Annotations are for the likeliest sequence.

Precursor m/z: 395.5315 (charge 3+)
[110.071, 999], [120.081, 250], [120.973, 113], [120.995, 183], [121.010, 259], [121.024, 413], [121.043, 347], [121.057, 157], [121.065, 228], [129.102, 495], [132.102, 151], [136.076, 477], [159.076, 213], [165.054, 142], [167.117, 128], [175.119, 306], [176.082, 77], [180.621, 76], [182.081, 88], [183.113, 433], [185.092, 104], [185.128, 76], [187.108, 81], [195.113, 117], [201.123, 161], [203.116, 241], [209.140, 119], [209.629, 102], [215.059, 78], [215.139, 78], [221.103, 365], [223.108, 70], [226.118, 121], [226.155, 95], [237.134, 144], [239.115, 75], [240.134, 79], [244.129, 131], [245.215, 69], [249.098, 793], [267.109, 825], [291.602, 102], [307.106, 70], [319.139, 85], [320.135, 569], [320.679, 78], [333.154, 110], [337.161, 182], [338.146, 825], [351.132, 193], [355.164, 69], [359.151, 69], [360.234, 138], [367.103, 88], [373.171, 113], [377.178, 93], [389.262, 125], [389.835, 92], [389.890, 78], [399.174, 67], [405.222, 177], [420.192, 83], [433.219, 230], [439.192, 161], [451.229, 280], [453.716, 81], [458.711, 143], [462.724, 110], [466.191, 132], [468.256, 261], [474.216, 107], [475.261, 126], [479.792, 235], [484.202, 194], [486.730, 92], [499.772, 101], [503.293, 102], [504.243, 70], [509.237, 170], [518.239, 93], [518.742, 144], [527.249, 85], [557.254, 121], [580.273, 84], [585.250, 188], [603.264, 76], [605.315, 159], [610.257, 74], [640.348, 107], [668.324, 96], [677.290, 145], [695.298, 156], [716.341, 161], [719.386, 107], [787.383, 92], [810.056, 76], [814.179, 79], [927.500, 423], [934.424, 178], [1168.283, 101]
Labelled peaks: 132.102 = y1 +I, 605.315 = y5, 267.109 = b2 +EH, 338.146 = b3 +A, 451.229 = b4 +I, 226.118 = b4(2+), 580.273 = b5 +E, 695.298 = b6 +D, 527.249 = b9(2+) +KET, 215.139 = y2-H2O, 237.134 = y4-NH3(2+), 716.341 = y6-H2O, 249.098 = b2-H2O, 320.135 = b3-H2O, 433.219 = b4-H2O, 677.290 = b6-H2O, 934.424 = b8-H2O, 518.239 = b9-H2O(2+), 239.115 = a2, 355.164 = internal EDK-H2O, 373.171 = internal EDK, 474.216 = internal DKET, 110.071 = Imm-H
Best hit: EHAIEDKETI
How sure: very strong
Mods: none | Precursor error: +0.5 ppm | Matched intensity: 35% | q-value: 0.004 | Stretches of unproven order: E1-H2, K7-T9

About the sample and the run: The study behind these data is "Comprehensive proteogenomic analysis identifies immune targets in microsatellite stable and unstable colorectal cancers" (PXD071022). Sample: Homo sapiens. Sample details: material: primary tumor tissue (colon); clinical group: colorectal adenocarcinoma; extract: HLA class I peptides (W6/32 immunoprecipitation). Was there a digestion step? No, the peptides were measured without protease treatment. Acquisition instrument: Orbitrap Ascend.